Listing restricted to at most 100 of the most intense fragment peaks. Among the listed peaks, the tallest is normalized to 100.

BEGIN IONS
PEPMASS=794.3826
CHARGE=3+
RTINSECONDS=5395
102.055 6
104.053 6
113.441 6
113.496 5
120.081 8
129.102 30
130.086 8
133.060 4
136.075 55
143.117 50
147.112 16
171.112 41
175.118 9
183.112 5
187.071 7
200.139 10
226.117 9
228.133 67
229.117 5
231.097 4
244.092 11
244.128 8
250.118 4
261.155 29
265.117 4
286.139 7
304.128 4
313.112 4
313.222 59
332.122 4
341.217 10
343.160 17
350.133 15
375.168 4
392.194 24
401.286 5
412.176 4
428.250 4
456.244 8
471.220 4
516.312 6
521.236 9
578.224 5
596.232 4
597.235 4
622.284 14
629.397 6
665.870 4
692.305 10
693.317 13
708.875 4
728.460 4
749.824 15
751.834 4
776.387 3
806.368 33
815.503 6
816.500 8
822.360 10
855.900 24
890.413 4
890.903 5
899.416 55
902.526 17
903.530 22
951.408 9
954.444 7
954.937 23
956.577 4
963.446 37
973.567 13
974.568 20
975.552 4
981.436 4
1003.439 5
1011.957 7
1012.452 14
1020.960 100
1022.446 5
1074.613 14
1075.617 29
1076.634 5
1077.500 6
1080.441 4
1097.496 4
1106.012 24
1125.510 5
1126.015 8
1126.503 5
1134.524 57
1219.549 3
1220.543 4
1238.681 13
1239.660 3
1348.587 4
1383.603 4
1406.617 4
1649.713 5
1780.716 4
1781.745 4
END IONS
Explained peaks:
| m/z | ion |
|---|---|
| 147.112 | y1 +K |
| 261.155 | y2 +N |
| 392.194 | y3 +M |
| 521.236 | y4 +E |
| 622.284 | y5 +T |
| 693.317 | y6 +A |
| 822.360 | y7 +E |
| 951.408 | y8 +E |
| 1080.441 | y9 +E |
| 1383.603 | y11 +RF |
| 692.305 | y11(2+) |
| 749.824 | y12(2+) +D |
| 806.368 | y13(2+) +I |
| 855.900 | y14(2+) +V |
| 899.416 | y15(2+) +S |
| 963.446 | y16(2+) +Q |
| 1020.960 | y17(2+) +D |
| 1077.500 | y18(2+) +I |
| 1106.012 | y19(2+) +G |
| 1134.524 | y20(2+) +G |
| 171.112 | b2 +LG |
| 228.133 | b3 +G |
| 341.217 | b4 +I |
| 456.244 | b5 +D |
| 129.102 | y1-H2O |
| 130.086 | y1-NH3 |
| 244.128 | y2-NH3 |
| 375.168 | y3-NH3 |
| 890.413 | y15-H2O(2+) |
| 890.903 | y15-NH3(2+) |
| 954.444 | y16-H2O(2+) |
| 954.937 | y16-NH3(2+) |
| 1011.957 | y17-H2O(2+) |
| 1012.452 | y17-NH3(2+) |
| 1097.496 | y19-NH3(2+) |
| 1125.510 | y20-H2O(2+) |
| 1126.015 | y20-NH3(2+) |
| 143.117 | a2 |
| 200.139 | a3 |
| 313.222 | a4 |
| 428.250 | a5 |
| 229.117 | ID internal |
| 231.097 | TE internal |
| 244.092 | DQ internal |
| 286.139 | GID internal |
| 343.160 | GGID internal |
| 102.055 | immonium E |
| 104.053 | immonium M |
| 120.081 | immonium F |
Proposed sequence: LGGIDQSVIDRFEEEATEMNK 0.99
Modified residues: none
Elemental formula: C100H161N27O38S
Explained intensity: 70%
Cleavages seen: 19 of 20
Observed mass: 2380.126 Da

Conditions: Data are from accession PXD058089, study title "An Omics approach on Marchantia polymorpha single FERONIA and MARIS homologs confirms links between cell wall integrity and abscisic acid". This one is from Marchantia polymorpha. The protein sample was treated with trypsin for digestion. The mass spectrometer used was Q Exactive Plus, with HCD as the fragmentation method.